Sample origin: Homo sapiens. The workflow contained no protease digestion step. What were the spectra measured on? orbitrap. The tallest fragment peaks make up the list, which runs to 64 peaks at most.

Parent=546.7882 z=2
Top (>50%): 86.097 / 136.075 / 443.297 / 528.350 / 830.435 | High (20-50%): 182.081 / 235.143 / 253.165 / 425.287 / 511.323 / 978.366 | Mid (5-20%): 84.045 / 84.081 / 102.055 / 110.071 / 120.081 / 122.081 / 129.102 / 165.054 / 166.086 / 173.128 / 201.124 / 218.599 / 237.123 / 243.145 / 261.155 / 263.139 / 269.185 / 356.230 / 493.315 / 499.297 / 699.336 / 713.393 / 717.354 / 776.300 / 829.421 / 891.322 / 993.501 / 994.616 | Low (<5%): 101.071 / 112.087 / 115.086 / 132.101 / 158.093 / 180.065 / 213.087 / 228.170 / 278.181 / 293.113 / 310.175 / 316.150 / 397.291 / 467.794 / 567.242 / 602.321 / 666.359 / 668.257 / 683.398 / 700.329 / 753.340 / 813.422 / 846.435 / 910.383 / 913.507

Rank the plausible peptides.
1. VYLDRAQDL	near certain, 99%

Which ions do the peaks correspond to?
  132.101 y1
  602.321 y5
  717.354 y6
  830.435 y7
  993.501 y8
  263.139 b2
  846.435 b7
  699.336 y6-H2O
  700.329 y6-NH3
  813.422 y7-NH3
  829.421 b7-NH3
  235.143 a2
  84.045 immonium Q-NH3
  86.097 immonium L/I
  101.071 immonium Q
  112.087 immonium R-NH3
  136.075 immonium Y

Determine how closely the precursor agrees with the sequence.
Theory gives m/z 546.7878; the error is then +0.7 ppm.

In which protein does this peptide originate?
Extended synaptotagmin-1 (ESYT1, Q9BSJ8), residues 482 to 490.

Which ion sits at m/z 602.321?
For m/z 602.321, the assignment is y5: the last 5 residues (RAQDL), charge 1+.